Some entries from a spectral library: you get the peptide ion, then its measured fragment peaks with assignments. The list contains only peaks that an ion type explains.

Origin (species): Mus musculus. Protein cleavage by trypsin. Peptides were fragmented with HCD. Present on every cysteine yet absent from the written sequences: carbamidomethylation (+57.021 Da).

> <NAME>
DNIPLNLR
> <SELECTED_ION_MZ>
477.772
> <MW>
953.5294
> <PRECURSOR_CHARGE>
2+
m/z (Th), relative abundance, ion
175.119, 0.06, y1
183.149, 0.03, int. IP-CO
200.139, 0.02, int. NI-CO
202.082, 0.11, a2
211.144, 0.02, int. IP
212.066, 0.09, b2-H2O
213.050, 0.09, b2-NH3
228.134, 0.02, int. NI
230.077, 0.66, b2
288.203, 0.02, y2
306.695, 0.11, y5^2
315.166, 0.01, a3
325.187, 0.05, int. NIP
343.162, 0.02, b3
385.219, 0.03, y3-NH3
402.246, 0.04, y3
438.270, 0.01, int. NIPL
515.330, 0.09, y4
595.355, 0.05, y5-NH3
612.382, 1.00, y5
725.467, 0.05, y6
Estimated confidence: confident, 99%